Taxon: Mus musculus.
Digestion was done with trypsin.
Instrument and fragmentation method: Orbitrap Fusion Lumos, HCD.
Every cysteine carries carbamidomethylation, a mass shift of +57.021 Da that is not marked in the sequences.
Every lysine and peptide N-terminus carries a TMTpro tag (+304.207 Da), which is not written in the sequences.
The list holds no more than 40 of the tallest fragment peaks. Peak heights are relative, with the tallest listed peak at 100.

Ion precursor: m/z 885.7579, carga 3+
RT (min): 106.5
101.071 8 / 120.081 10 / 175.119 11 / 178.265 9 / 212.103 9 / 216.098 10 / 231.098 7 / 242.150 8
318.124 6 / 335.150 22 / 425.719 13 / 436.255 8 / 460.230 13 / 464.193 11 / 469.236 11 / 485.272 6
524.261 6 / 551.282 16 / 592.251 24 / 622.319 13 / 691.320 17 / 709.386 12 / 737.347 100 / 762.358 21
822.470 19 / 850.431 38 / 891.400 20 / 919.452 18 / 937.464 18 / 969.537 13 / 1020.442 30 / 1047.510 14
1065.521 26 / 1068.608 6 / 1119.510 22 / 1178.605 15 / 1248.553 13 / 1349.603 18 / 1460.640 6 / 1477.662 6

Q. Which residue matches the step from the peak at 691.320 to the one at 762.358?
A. The residue mass of alanine (A) is 71.037, which matches the gap of 71.038.

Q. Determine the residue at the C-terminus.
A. R, arginine.

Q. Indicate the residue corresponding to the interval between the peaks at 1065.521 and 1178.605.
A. Observed 113.084, residue mass 113.084, matched to leucine or isoleucine (L/I).

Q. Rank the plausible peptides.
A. MDADLSQLQTEVEEAVQECR
Certainty: 0.99

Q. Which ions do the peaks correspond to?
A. 101.071 (immonium Q); 175.119 (y1); 216.098 (internal SQ); 231.098 (internal TE); 242.150 (internal QL); 318.124 (y2-NH3); 335.150 (y2); 436.255 (b1); 464.193 (y3); 551.282 (b2); 592.251 (y4); 622.319 (b3); 691.320 (y5); 737.347 (b4); 762.358 (y6); 850.431 (b5); 891.400 (y7); 919.452 (b6-H2O); 937.464 (b6); 1020.442 (y8); 1047.510 (b7-H2O); 1065.521 (b7); 1119.510 (y9); 1178.605 (b8); 1248.553 (y10); 1349.603 (y11); 1460.640 (y12-NH3); 1477.662 (y12)

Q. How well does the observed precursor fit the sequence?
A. Against the calculated m/z of 885.7569, the error is +1.1 ppm.

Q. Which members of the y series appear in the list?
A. y1, y2, y3, y4, y5, y6, y7, y8, y9, y10, y11 and y12.